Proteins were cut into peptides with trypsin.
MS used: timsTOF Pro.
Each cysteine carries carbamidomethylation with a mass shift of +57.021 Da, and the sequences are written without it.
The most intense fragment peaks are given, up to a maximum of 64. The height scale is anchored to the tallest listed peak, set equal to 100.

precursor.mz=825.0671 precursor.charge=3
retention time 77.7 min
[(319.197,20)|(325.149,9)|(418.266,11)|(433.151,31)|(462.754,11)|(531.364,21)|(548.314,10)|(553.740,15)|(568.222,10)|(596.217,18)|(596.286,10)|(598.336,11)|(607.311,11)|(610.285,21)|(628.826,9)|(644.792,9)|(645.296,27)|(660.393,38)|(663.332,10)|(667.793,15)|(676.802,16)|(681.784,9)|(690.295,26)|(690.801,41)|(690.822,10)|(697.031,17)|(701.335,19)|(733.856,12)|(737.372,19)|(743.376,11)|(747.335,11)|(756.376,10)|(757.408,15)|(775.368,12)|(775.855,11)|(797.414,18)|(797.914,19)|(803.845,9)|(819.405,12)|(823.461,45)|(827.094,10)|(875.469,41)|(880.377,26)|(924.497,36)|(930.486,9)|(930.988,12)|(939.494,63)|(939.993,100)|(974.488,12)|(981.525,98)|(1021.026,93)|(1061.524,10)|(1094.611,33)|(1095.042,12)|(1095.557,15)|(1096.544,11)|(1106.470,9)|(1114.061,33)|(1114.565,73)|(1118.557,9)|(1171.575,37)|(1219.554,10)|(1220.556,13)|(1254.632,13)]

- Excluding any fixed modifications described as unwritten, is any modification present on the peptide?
  Modifications to report: none.

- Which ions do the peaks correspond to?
  * 319.197 = y3 +ATK
* 418.266 = y4 +V
* 660.393 = y6 +EI
* 823.461 = y7 +Y
* 924.497 = y8 +T
* 462.754 = y8²⁺
* 981.525 = y9 +G
* 1094.611 = y10 +L
* 1254.632 = y11 +C
* 797.414 = y14²⁺ +PEL
* 875.469 = y15²⁺ +R
* 939.494 = y16²⁺ +Q
* 1021.026 = y17²⁺ +Y
* 1114.061 = y18²⁺ +W
* 1171.575 = y19²⁺ +D
* 433.151 = b3 +MDW
* 596.217 = b4 +Y
* 880.377 = b6 +QR
* 1106.470 = b8 +PE
* 553.740 = b8²⁺
* 1219.554 = b9 +L
* 610.285 = b9²⁺
* 690.295 = b10²⁺ +C
* 930.486 = y16-H2O²⁺
* 930.988 = y16-NH3²⁺
* 681.784 = b10-NH3²⁺
* 568.222 = a4
* 690.801 = b10²⁺+i
* 797.914 = y14²⁺+i
* 939.993 = y16²⁺+i
* 1114.565 = y18²⁺+i
* 1220.556 = b9+i

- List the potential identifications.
  MDWYQRPELCLGTYEIVATK
Chance of being right: 99%

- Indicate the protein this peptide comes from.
  Protein transport protein Sec24C (XAT740_LOCUS9332, A0A814BGC8, Adineta ricciae), residues 442 to 461 (not unique: other genes encoding it, 1).

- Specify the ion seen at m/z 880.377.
  m/z 880.377 = b6; the first 6 residues (MDWYQR), charge 1+.

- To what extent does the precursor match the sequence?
  Calc. m/z 825.0679, error -0.9 ppm.

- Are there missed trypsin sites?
  Missed sites: 0.